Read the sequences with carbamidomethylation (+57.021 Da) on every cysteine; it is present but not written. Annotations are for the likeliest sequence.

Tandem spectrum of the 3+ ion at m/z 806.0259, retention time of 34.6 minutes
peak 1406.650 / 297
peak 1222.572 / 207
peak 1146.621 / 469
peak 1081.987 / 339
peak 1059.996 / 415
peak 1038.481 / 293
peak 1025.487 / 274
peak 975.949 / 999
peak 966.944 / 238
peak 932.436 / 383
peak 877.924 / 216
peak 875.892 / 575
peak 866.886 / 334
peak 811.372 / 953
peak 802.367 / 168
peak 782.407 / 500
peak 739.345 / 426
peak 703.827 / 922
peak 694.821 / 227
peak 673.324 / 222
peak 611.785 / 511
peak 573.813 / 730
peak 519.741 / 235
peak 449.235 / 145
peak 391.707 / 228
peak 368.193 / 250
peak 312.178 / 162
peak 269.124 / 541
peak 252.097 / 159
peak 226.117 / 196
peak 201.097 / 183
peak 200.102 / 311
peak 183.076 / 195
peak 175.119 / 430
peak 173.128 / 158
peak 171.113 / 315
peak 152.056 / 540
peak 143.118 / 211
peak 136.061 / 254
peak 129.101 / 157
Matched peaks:
ion	m/z
y1	175.119
b2-NH3	183.076
b2	200.102
b3-H3PO4	269.124
y2	312.178
b4-H3PO4	368.193
y3	449.235
y8++	519.741
y10++	611.785
y5	673.324
y12-H2O++	694.821
y12++	703.827
y13++	739.345
y15-H2O++	802.367
y15++	811.372
y16++	875.892
y17++	932.436
y18-H2O++	966.944
y18++	975.949
y19++	1025.487
y8	1038.481
y20-H3PO4++	1059.996
y10	1222.572
y12	1406.650
Top candidate: AQS[+79.9663]VSLEGSAPSPSPMHSHHHR (confident, 98%)
Chemical formula: C97H151N34O35PS | Backbone bonds with an ion: 14 of 21 | Source protein: RAS guanyl-releasing protein 2 (RASGRP2, Q7LDG7) | Organism: Homo sapiens | Order taken from the database: A1-Q2, G8-S9, P11-S12, P13-S14, P15-H17, S18-H19

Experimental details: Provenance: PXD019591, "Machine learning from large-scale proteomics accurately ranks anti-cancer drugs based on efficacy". Sample organism: Homo sapiens. Experimental condition: material: cancer cell line. Digestion of the proteins employed trypsin. MS instrument: Q Exactive Plus.